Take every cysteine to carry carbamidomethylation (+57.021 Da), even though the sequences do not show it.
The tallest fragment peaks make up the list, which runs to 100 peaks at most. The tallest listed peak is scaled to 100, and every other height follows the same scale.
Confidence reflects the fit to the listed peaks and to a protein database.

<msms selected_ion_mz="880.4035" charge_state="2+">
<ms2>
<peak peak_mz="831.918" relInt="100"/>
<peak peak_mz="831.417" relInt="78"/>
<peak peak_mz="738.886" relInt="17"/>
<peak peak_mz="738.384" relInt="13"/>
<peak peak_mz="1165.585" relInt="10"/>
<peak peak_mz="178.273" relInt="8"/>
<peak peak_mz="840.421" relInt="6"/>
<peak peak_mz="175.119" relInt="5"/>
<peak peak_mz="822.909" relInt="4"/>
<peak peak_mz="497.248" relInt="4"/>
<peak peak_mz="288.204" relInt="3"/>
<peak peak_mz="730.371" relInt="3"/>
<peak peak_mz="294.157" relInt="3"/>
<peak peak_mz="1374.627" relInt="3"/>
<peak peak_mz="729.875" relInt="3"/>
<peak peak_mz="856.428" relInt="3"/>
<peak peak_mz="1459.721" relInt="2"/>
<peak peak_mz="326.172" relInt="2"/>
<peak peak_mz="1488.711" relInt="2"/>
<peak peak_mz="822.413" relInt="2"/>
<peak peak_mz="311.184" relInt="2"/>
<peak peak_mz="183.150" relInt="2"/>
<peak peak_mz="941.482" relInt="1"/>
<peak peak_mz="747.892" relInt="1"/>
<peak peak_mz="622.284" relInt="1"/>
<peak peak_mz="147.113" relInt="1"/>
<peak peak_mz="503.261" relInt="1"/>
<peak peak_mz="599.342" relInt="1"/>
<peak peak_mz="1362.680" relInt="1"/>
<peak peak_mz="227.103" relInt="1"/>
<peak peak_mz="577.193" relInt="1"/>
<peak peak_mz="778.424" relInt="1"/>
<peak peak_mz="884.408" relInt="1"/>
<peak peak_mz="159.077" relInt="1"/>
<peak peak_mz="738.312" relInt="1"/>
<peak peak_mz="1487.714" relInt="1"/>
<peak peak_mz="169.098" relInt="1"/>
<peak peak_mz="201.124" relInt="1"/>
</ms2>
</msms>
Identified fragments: none
Candidate peptides: none found
Precursor neutral mass: 1758.792 Da

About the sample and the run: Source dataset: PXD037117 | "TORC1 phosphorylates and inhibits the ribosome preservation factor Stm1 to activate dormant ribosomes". The study's record names Saccharomyces cerevisiae and Homo sapiens. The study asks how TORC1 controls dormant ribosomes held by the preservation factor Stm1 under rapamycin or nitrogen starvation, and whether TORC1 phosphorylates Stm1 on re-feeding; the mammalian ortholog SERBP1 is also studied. Experimental condition: extract: phosphopeptides (Fe(III)-IMAC enrichment). Instrument of acquisition: Orbitrap Fusion Lumos.